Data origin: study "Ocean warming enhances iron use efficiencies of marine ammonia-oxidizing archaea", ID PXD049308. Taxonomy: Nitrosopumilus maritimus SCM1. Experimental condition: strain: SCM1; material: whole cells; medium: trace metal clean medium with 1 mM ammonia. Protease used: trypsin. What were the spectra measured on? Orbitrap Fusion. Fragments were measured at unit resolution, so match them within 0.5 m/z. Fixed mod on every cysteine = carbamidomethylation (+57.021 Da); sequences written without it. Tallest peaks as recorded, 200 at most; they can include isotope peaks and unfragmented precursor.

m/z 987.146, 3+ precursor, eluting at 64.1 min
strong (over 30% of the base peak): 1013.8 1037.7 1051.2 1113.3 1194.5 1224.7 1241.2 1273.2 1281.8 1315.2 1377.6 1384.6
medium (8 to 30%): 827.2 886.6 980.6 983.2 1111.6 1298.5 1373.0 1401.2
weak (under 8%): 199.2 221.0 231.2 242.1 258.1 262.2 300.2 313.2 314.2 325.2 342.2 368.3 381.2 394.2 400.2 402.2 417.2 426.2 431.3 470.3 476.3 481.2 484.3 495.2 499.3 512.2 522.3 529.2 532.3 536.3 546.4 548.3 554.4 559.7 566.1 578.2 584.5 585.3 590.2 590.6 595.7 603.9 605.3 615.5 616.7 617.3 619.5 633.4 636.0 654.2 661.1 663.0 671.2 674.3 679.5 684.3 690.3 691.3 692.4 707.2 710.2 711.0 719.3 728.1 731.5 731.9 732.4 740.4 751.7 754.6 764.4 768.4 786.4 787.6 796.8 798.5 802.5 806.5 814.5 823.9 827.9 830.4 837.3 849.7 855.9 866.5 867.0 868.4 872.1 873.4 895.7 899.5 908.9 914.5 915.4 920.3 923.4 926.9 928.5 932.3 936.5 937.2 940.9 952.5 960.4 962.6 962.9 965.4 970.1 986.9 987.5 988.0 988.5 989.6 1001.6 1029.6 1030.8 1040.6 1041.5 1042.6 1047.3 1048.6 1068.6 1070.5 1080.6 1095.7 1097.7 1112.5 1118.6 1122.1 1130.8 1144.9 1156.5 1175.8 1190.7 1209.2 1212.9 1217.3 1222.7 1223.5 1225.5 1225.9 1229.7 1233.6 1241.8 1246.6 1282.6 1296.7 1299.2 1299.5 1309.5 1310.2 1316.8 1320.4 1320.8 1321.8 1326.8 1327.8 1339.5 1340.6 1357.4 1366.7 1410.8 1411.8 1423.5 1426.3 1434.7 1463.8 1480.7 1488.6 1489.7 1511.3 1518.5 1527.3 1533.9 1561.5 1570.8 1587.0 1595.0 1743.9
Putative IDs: {"EAGCTATQEVAFTLANAIAYIQTCLDK": "high, 90%"}
Calculated mass: 2958.4103 Da | Intensity explained: 6% | Backbone bonds with an ion: 6 of 26 | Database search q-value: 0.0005 | Taxon: Nitrosopumilus maritimus | Residues whose order the peaks leave open: E1-T13, A15-A17, Y20-I21, Q22-K27
Explained peaks:
ion	m/z
y(6)+	764.4
y(8)+	1040.6
y(9)+	1111.6
y(10)+	1224.7
y(13)+	1480.7
b(13)+	1366.7
b(16)-H2O++	823.9
y(8)+ M+1	1041.5
y(9)+ M+1	1112.5